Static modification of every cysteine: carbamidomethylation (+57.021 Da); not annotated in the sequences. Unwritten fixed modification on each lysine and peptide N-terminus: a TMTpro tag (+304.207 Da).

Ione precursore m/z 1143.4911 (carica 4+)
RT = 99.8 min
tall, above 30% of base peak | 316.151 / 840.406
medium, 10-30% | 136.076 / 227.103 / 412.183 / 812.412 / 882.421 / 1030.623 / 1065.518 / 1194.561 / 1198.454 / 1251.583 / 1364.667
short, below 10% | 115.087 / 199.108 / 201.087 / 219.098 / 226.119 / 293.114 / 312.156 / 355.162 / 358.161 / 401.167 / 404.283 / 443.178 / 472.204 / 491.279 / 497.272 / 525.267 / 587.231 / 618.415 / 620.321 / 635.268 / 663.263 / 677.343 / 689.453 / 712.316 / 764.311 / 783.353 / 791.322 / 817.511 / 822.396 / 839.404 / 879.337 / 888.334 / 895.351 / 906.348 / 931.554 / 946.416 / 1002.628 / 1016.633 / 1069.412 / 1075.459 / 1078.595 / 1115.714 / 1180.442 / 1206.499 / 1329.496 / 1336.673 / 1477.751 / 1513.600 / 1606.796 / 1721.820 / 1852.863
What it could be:
1. GEEGYPQEGILEDMPVDPSSEAYEMPSEEGYQDYEPEA (probable, 90%)
Modifications: only the fixed ones | Elemental formula: C191[13C]7H285N41[15N]2O77S2 | Calculated monoisotopic mass: 4569.9324 Da | Precursor error: +0.6 ppm | Intensity explained: 71% | Cleavages seen: 15 of 37 | Protein: Alpha-synuclein (Snca, P37377) | Protein positions: 103-140 | Measured neutral mass: 4569.935 Da | Residues whose order the peaks leave open: G1-E2, P6-Q7, P15-M25, P26-E35, E37-A38
Peak annotations: 840.406 b5 | 316.151 y3 | 1251.583 b9 | 1194.561 b8 | 1364.667 b10 | 227.103 EP internal | 812.412 a5 | 412.183 PQEG internal | 1065.518 b7 | 136.076 Imm-Y | 355.162 PQE internal | 677.343 b4 | 199.108 EP-CO internal | 201.087 y2-H2O | 226.119 PQ internal | 312.156 PVD internal | 1721.820 b13 | 358.161 LED internal | 1477.751 b11 | 635.268 PSSEAY internal | 1852.863 b14 | 822.396 b5-H2O | 1513.600 y13 | 620.321 b3 | 525.267 PQEGI internal | 1336.673 a10 | 472.204 PSSEA internal | 443.178 PSEE internal | 219.098 y2 | 293.114 YE internal | 1606.796 b12 | 491.279 b2 | 663.263 PSEEGY internal | 401.167 PSSE internal

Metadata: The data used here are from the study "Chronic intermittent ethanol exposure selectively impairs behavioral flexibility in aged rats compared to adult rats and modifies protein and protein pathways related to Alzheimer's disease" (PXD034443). This one is from Rattus norvegicus. Proteolytic enzyme: trypsin. MS instrument: Q Exactive HF.